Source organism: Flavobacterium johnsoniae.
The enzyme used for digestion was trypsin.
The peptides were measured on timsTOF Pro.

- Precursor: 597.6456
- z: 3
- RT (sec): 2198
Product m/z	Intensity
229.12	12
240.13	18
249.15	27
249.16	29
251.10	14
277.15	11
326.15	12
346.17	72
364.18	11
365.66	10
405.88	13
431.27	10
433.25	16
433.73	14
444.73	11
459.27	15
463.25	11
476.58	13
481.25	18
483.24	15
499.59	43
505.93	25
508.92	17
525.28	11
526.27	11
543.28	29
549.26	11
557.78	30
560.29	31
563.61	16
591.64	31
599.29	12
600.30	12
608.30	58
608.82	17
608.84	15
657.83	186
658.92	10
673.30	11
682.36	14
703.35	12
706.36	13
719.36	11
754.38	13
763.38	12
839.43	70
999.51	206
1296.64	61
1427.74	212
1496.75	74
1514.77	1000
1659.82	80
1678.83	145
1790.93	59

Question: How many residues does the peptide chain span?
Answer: The peptide has 15 residues.

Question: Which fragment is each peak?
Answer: 543.28 (y5), 999.51 (y8), 557.78 (y9 2+), 608.30 (y10 2+), 657.83 (y11 2+), 1427.74 (y12), 1514.77 (y13), 839.43 (y14 2+), 525.28 (y5-H2O), 526.27 (y5-NH3), 682.36 (y6-NH3), 549.26 (y9-NH3 2+), 599.29 (y10-H2O 2+), 1296.64 (y11-H2O), 1496.75 (y13-H2O), 1659.82 (y14-H2O), 346.17 (b3-H2O), 459.27 (b4-H2O), 249.16 (a2), 591.64 (parent-H2O 3+), 251.10 (int(YS))

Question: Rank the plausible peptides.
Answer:
- IYSIVTDHYRPSPSR (very high)

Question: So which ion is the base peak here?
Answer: m/z 1514.77 = y13; the last 13 residues (SIVTDHYRPSPSR), charge 1+.

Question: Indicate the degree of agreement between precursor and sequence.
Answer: The error is +2.1 ppm, given a calculated m/z of 597.6443.

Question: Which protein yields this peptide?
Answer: GTP pyrophosphokinase (SAMN05444388_10639, A0A1M5PTW2), residues 295 to 309 (other genes whose proteins hold it: 1).

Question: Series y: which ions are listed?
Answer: y5, y8, y9, y10, y11, y12, y13 and y14.